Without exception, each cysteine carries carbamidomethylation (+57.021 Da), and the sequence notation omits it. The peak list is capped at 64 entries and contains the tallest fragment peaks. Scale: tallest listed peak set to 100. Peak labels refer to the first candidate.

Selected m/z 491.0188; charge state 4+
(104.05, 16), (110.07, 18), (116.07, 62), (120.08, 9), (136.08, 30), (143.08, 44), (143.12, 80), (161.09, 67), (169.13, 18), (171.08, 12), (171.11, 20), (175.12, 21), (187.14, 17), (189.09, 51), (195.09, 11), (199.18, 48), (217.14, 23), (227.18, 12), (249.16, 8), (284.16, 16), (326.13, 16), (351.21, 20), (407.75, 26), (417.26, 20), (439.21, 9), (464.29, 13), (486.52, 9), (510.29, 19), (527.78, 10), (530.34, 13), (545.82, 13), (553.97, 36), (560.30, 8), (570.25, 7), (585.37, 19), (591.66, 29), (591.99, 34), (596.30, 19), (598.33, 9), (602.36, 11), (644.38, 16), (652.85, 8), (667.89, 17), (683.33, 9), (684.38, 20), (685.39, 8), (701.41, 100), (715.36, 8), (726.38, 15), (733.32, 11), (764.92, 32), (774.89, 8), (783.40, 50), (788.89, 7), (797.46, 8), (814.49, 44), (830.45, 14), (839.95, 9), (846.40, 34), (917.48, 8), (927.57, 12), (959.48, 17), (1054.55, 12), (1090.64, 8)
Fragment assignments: 104.05 -> imm. M; 110.07 -> imm. H; 136.08 -> imm. Y; 143.12 -> int(LG-CO); 161.09 -> a_2; 171.08 -> b_2-H2O; 171.11 -> int(LG); 175.12 -> y_1; 189.09 -> b_2; 195.09 -> int(GH); 199.18 -> int(LL-CO); 227.18 -> int(LL); 284.16 -> b_3-H2O; 326.13 -> int(MGH); 351.21 -> y_6^2+; 407.75 -> y_7^2+; 417.26 -> y_3; 439.21 -> int(LMGH); 464.29 -> y_8^2+; 486.52 -> prec-H2O^4+; 510.29 -> y_13^3+; 530.34 -> y_4; 545.82 -> y_9^2+; 553.97 -> y_14^3+; 591.66 -> y_15^3+; 591.99 -> y_15^3+ iso1; 602.36 -> y_10^2+; 644.38 -> y_5; 667.89 -> y_11^2+; 684.38 -> y_6-NH3; 701.41 -> y_6; 764.92 -> y_13^2+; 797.46 -> y_7-NH3; 814.49 -> y_7; 830.45 -> y_14^2+; 927.57 -> y_8; 1090.64 -> y_9
Leading candidate: STLMGHMLYLLGNINKR (confidence 0.99)
PTMs: none; Chemical formula: C86H145N25O23S2; Matched intensity: 67%; Observed mass: 1960.046 Da

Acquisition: The sample was taken from Homo sapiens. Sample details: extract: K-GG peptide immunoprecipitation; treatment: none. Enzyme: trypsin. Peptide fragmentation: HCD.